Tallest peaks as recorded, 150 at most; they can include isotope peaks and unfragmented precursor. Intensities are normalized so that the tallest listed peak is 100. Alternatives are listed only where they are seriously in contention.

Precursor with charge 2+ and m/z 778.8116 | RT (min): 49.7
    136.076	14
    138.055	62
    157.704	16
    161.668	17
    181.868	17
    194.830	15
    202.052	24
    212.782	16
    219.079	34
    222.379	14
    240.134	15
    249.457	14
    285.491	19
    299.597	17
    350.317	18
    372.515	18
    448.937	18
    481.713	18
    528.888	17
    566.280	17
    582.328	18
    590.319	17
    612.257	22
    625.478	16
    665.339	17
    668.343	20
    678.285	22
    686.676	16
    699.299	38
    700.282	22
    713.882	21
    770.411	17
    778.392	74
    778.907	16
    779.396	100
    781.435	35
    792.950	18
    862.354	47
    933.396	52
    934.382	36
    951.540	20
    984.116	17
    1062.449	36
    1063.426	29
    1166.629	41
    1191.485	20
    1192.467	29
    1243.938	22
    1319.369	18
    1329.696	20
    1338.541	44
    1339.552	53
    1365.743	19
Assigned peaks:
ion	m/z
y4+	612.257
y5+	699.299
y6+	862.354
y7+	933.396
y8+	1062.449
y9+	1191.485
y10+	1338.541
b2+	219.079
Y immonium	136.076
y10+ 13C	1339.552
Sequence: AM(+15.99)FEEAYSNYC(+57.02)R - firm
Modified residues: oxidation on M2 and carbamidomethylation on C11; Monoisotopic mass: 1555.6072 Da; Share of listed intensity explained: 26%; Cleavages seen: 7 of 11; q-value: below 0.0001; Order not shown by the fragments: A1-M2, N9-R12
Probably mixed in: MPYTNAVIHEVQR (2+), giving y6+ 781.435, y8+ 951.540, y10+ 1166.629, y11+ 1329.696

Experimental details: The sample derives from Mus musculus. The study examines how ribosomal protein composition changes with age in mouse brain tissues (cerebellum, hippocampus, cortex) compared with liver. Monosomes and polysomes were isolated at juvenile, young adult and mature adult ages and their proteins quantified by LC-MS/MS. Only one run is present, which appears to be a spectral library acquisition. Conditions of this sample: strain: CD-1 IGS. The digesting enzyme was trypsin. Note that the instrument was Orbitrap Fusion.